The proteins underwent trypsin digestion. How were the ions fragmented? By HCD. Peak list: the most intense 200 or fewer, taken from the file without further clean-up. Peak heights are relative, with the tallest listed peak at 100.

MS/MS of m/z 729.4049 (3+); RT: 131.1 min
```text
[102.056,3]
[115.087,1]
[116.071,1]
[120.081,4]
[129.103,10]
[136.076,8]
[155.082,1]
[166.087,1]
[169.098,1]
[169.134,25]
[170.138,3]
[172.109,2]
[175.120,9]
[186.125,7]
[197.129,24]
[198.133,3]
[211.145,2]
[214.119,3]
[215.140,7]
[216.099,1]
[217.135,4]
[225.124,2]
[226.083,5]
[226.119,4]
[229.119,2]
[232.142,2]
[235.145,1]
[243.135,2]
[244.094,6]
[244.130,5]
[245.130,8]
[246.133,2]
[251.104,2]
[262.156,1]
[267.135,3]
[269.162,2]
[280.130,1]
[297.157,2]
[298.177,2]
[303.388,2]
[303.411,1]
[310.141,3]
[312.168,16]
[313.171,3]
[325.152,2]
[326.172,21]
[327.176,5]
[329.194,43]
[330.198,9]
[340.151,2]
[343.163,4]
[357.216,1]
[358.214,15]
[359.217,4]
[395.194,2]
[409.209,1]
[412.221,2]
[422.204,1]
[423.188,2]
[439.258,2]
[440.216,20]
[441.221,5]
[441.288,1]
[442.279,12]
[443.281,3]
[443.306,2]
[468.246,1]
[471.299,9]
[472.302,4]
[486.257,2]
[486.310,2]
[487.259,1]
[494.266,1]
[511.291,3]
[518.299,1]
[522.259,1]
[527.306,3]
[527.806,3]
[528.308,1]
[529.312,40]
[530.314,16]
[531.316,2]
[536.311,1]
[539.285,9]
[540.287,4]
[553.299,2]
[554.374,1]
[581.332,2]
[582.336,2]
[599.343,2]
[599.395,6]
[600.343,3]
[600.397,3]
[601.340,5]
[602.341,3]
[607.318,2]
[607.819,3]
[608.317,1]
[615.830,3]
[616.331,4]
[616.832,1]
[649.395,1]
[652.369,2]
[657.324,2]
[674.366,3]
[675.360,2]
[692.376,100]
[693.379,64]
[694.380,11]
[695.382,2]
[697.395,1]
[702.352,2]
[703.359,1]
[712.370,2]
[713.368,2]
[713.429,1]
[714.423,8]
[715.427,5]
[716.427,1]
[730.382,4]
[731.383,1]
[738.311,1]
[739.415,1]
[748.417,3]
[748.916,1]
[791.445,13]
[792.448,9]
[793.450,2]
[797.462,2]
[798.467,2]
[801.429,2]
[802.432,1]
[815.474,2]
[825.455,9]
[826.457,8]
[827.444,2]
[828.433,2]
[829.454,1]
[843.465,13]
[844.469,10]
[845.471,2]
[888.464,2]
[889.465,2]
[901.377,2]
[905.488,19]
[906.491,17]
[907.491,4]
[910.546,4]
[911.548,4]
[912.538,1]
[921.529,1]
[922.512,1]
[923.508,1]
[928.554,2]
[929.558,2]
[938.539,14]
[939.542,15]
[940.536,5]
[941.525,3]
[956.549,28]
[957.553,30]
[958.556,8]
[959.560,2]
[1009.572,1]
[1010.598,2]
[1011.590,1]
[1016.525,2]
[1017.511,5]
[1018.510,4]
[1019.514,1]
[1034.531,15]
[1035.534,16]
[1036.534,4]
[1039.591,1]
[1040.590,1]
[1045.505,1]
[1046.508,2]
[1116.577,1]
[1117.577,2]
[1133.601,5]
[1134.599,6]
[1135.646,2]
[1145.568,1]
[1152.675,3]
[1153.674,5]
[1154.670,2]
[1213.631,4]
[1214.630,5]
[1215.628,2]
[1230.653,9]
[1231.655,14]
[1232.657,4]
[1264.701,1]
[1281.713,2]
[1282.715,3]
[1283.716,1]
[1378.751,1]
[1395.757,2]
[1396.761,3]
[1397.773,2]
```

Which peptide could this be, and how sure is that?
ELDKPFLLPVENVYSIPGR
Reliability: almost certain

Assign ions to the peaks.
| m/z | ion |
|---|---|
| 692.376 | y_6 |
| 693.379 | y_6 13C |
| 329.194 | y_3 |
| 529.312 | y_5 |
| 957.553 | b_8 13C |
| 956.549 | b_8 |
| 169.134 | int. PV-CO |
| 197.129 | int. PV |
| 326.172 | int. PVE |
| 440.216 | int. PVEN |
| 905.488 | y_8 |
| 906.491 | y_8 13C |
| 530.314 | y_5 13C |
| 312.168 | y_3-NH3 |
| 1035.534 | y_9 13C |
| 1034.531 | y_9 |
| 939.542 | b_8-H2O 13C |
| 358.214 | int. PFL |
| 938.539 | b_8-H2O |
| 1231.655 | y_11 13C |
| 791.445 | y_7 |
| 843.465 | b_7 |
| 442.279 | y_4 |
| 694.380 | y_6 13C2 |
| 844.469 | b_7 13C |
| 1230.653 | y_11 |
| 792.448 | y_7 13C |
| 825.455 | b_7-H2O |
| 330.198 | y_3 13C |
| 471.299 | int. PFLL |
| 539.285 | int. PVENV |
| 175.120 | y_1 |
| 958.556 | b_8 13C2 |
| 136.076 | Y immonium |
| 245.130 | int. PF |
| 826.457 | b_7-H2O 13C |
| 215.140 | a_2 |
| 186.125 | int. NV-CO |
| 244.094 | int. EN |
| 1134.599 | y_10 13C |
| 1017.511 | y_9-NH3 |
| 1214.630 | y_11-NH3 13C |
| 244.130 | int. DK |
| 441.221 | int. PVEN 13C |
| 1133.601 | y_10 |
| 327.176 | int. PVE 13C |
| 226.083 | int. EN-H2O |
| 1018.510 | y_9-NH3 13C |
| 1036.534 | y_9 13C2 |
| 359.217 | int. PFL 13C |
| 1232.657 | y_11 13C2 |
| 907.491 | y_8 13C2 |
| 1213.631 | y_11-NH3 |
| 540.287 | int. PVENV 13C |
| 472.302 | int. PFLL 13C |
| 343.163 | int. VEN |
| 217.135 | int. PF-CO |
| 120.081 | F immonium |
| 170.138 | int. PV-CO 13C |
| 313.171 | y_3-NH3 13C |
| 607.819 | y_11-NH3 2+ 13C |
| 1282.715 | b_11 13C |
| 443.281 | y_4 13C |
| 1152.675 | b_10 |
| 198.133 | int. PV 13C |
| 674.366 | y_6-H2O |
| 214.119 | int. NV |
| 102.056 | a_1 |
| 615.830 | y_11 2+ |
| 527.806 | b_9 2+ 13C |
| 527.306 | b_9 2+ |
| 225.124 | b_2-H2O |
| 607.318 | y_11-NH3 2+ |
| 325.152 | int. VEN-H2O |
| 243.135 | b_2 |
| 486.310 | int. KPFL |
| 845.471 | b_7 13C2 |
| 712.370 | b_6-H2O |
| 531.316 | y_5 13C2 |
| 928.554 | a_8 |
| 815.474 | a_7 |
| 793.450 | y_7 13C2 |
| 702.352 | int. PVENVY |
| 929.558 | a_8 13C |
| 232.142 | y_2 |
| 959.560 | b_8 13C3 |
| 1281.713 | b_11 |
| 340.151 | b_3-H2O |
| 695.382 | y_6 13C3 |
| 486.257 | b_4 |
| 1135.646 | b_10-NH3 |
| 298.177 | int. SIP |
| 1016.525 | y_9-H2O |
| 246.133 | int. PF 13C |
| 1395.757 | b_12 |
| 1215.628 | y_11-NH3 13C2 |
| 888.464 | y_8-NH3 |
| 439.258 | int. LPVE |
| 229.119 | int. LD |
| 251.104 | int. YS |
| 889.465 | y_8-NH3 13C |
| 1117.577 | y_10-NH3 13C |
| 211.145 | int. LP |
| 1116.577 | y_10-NH3 |
| 468.246 | b_4-H2O |
| 357.216 | int. LDK |
| 155.082 | int. PG |
| 608.317 | y_11-NH3 2+ 13C2 |
| 703.359 | int. PVENVY 13C |
| 487.259 | b_4 13C |
| 528.308 | b_9 2+ 13C2 |
| 518.299 | b_9-H2O 2+ |
| 1283.716 | b_11 13C2 |
| 829.454 | b_14 2+ |
| 216.099 | int. EN-CO |
| 1019.514 | y_9-NH3 13C2 |

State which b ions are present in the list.
b2, b4, b7, b8, b9, b10, b11, b12 and b14.

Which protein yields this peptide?
Elongation factor Tu (EfTuM, Q86NS6), residues 277 to 295; the same sequence is also encoded elsewhere (other genes: 1).